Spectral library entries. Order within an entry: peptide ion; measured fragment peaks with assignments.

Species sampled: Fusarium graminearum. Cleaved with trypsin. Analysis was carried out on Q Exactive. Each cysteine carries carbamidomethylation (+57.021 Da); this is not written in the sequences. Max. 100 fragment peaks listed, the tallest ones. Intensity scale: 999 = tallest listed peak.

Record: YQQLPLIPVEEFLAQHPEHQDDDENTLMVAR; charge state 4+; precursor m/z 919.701
253.595:32
257.124:48 internal QQ
258.075:54
264.135:60 a2
275.104:135 b2-NH3
292.129:736 b2
309.156:37
310.212:42 internal IPV
324.229:321 internal LPL
326.173:129 internal PVE
382.695:38
403.162:120 b3-NH3
407.267:42
420.188:444 b3
437.310:51 internal LPLI
452.288:64 internal QLPL
455.214:134 internal PVEE
476.264:90 y4
533.272:134 b4
539.001:41
574.295:49
602.286:129 internal PVEEF
715.357:52
727.373:45
743.408:51 b6
804.456:64
857.516:50
885.395:164 y15++
886.395:201
914.461:82
929.464:50
933.490:156 y8
935.097:77
940.770:151 y24+++
941.101:367 y24+++ 13C
944.920:54 y16-H2O++
953.921:60 y16++
954.427:94 y16++ 13C
954.911:56
970.183:48
978.471:57 y25+++
978.800:176 y25+++ 13C
1023.529:59
1048.504:177 y9
1051.524:156
1053.470:182 y18++
1071.599:58
1110.016:104 y19++
1163.552:90 y10
1183.543:89 y20++
1184.048:141 y20++ 13C
1222.659:54
1248.064:98 y21++
1278.578:93 y11
1312.587:179 y22++
1363.139:141 b23-H2O++
1401.652:66 y24-H2O++
1406.616:101 y12
1410.649:999 y24++
1467.196:83 y25++
1543.680:97 y13
1572.745:67
1573.271:90
1769.778:398 y15
1906.819:88 y16
Confidence in the match: very high

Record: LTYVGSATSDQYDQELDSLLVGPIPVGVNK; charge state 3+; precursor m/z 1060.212
226.119:27
229.120:22 internal LD
235.145:38
244.093:39 internal DQ
244.129:26 y2-NH3
254.151:69 internal VGP
258.108:34 internal QE
261.156:180 y2
268.165:22 internal GPI
298.141:75 internal LDS-H2O
316.150:40 internal LDS
325.223:63
353.219:91 internal PVGV
356.109:21
360.191:155 b3-H2O
364.187:22 internal TYV
371.194:23 internal QEL
373.136:49 internal DQE
378.203:90 b3
407.155:19 internal DQY
417.247:225 y4
429.236:20 internal LDSL
449.279:58 a4
450.236:26
464.287:35 internal PIPVG
467.264:38 internal PVGVN
468.252:24
477.273:98 b4
485.274:41
486.219:40 internal DQEL
516.312:24 y5
534.294:33 b5
555.243:21
561.266:20
563.356:33 internal PIPVGV
592.381:33
595.359:49
596.342:63 y6-NH3
601.249:26
603.312:35 b6-H2O
613.369:999 y6
620.382:53
621.324:22 b6
674.350:89 b7-H2O
692.369:63 b7
719.445:23
726.454:21 y7
756.842:20
757.391:28
764.313:26
765.326:28
775.403:69 b8-H2O
779.287:23
793.414:58 b8
820.855:48
823.506:386 y8
829.864:125
838.327:24
844.426:25
862.440:37 b9-H2O
863.509:23 y9-NH3
866.316:39
880.529:834 y9
892.376:25
967.359:39
969.423:20
978.932:38
979.418:29
979.596:396 y10
987.434:23
995.468:37 b10
1038.405:20
1053.416:21
1080.475:21
1092.679:160 y11
1094.434:37
1105.517:43 b11-H2O
1123.526:67 b11
1164.448:28
1182.459:67
1195.483:24
1205.776:19 y12
1264.507:26
1268.585:47 b12-H2O
1282.528:30
1286.594:71 b12
1292.798:28 y13
1295.547:20
1401.627:46 b13
1407.826:26 y14
1410.575:24
1479.604:20
1497.599:26
1511.677:27 b14-H2O
1529.682:28 b14
1530.671:31
1640.725:23 b15-H2O
1641.695:37 b15-NH3
1658.722:92 b15
1955.861:28 b18-H2O
Confidence in the match: very high

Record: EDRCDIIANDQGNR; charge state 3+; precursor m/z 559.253
122.374:20
129.103:52
147.113:41
152.350:32
157.134:33
171.113:27
175.119:104 y1
186.089:37 internal AN
258.107:39
284.114:42
299.173:69 internal IAN
301.114:77 internal AND
346.185:192 y3
372.652:58
381.167:121
382.626:34
387.347:37
390.100:39
432.170:47 internal DRC
456.233:64 y4-H2O
457.219:144 y4-NH3
474.242:377 y4
518.930:41
547.195:48 internal DRCD
589.271:196 y5
658.228:208 b5-H2O
676.238:999 b5
686.283:79 y6-NH3
703.315:418 y6
757.322:207 y7-NH3
771.311:130 b6-H2O
773.364:67
774.352:714 y7
789.324:979 b6
874.407:77 a7
887.437:93 y8
902.405:200 b7
945.451:50 a8
973.455:77 b8
1064.114:54
1568.643:63
Confidence in the match: very high

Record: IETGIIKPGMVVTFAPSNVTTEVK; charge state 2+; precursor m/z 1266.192
215.139:38 a2
231.097:26 internal ET
242.187:125 internal IK
243.135:112 b2
244.166:46
246.181:102 y2
272.161:218 internal TGI
281.125:31 internal PSN-H2O
284.198:45 internal GII
286.122:43 internal PGM
288.119:36 internal ETG
299.134:56 internal PSN
311.198:42
344.183:49 b3
355.198:68
357.214:31 y3-H2O
357.252:28
367.233:26
370.210:40
373.208:45 a4
375.226:29 y3
383.194:163 b4-H2O
385.191:70 internal PGMV
385.245:157 internal TGII
398.205:99 internal PSNV
401.204:399 b4
468.283:68
469.272:64
476.274:101 y4
481.242:37
484.264:58 internal PGMVV
486.294:282 a5
496.277:160 b5-H2O
498.332:38
499.253:26 internal PSNVT
513.287:45
514.289:603 b5
577.320:153 y5
581.363:23
585.307:32 internal PGMVVT
599.379:88 a6
609.363:110 b6-H2O
612.350:57
627.374:218 b6
661.380:31 b13-H2O++
676.390:36 y6
711.331:40
712.320:33
714.372:42
729.341:69
732.375:25
755.468:63 b7
785.401:27
790.435:34 y7
800.394:32
803.417:87 y15-NH3++
828.414:53
852.522:36 b8
860.470:43
877.465:36 y8
931.512:105
953.017:155 y18++
956.510:32 y9-H2O
957.501:37 y9-NH3
974.518:535 y9
978.048:55 b19++
979.036:34
1009.557:33 y19++
1028.552:28
1040.584:38 b10
1044.592:25
1045.559:216 y10
1047.579:28
1139.655:71 b11
1145.134:62 y22++
1192.622:99 y11
1200.622:49
1238.718:83 b12
1248.670:27
1257.212:59
1257.688:50 parent-NH3++
1293.672:184 y12
1339.766:31 b13
1392.750:138 y13
1486.841:78 b14
1491.819:93 y14
1532.767:26
1557.875:253 b15
1622.854:33 y15
1631.834:37
1679.885:56 y16
1758.919:59 y17-H2O
1759.917:72 y17-H2O 13C
1776.925:999 y17
1856.978:23
1887.979:23 y18-NH3
1905.025:153 y18
1955.056:39 b19
2018.104:66 y19
2020.087:33
Confidence in the match: very high